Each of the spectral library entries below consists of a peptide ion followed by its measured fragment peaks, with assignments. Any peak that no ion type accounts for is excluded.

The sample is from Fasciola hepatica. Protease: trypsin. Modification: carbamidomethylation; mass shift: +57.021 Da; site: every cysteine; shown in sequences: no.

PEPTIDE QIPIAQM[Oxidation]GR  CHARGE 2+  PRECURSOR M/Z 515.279
(214.153) 428 (a(2))
(242.146) 200 (b(2))
(322.181) 49 (b(3)-NH3)
(489.224) 34 (y(4)-H2O)
(506.278) 72 (p-H2O++)
(507.237) 119 (y(4))
(578.271) 93 (y(5))
(691.356) 108 (y(6))
(724.414) 369 (y(7)-CH4SO)
(788.411) 1000 (y(7))
(1029.550) 449 (p)
Assignment confidence: near certain

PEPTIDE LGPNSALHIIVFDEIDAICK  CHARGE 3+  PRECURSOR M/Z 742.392
(120.082) 115 (imm F)
(307.151) 379 (y(2))
(395.721) 126 (b(8)++)
(460.187) 154 (int(DAIC))
(491.275) 251 (y(4))
(558.336) 146 (b(11)++)
(606.299) 524 (y(5))
(653.366) 116 (b(7))
(680.370) 103 (b(13)-H2O++)
(773.408) 134 (b(8)-NH3)
(848.402) 185 (y(7))
(903.462) 184 (b(17)++)
(903.502) 327 (b(9))
(922.501) 126 (y(16)++)
(963.449) 1000 (y(8))
(1016.588) 233 (b(10))
(1028.047) 184 (y(18)++)
(1056.540) 262 (y(19)++)
(1110.495) 359 (y(9))
(1115.667) 408 (b(11))
(1209.613) 388 (y(10))
(1262.714) 146 (b(12))
(1322.685) 224 (y(11))
(1435.777) 155 (y(12))
(1506.807) 272 (b(14))
Assignment confidence: near certain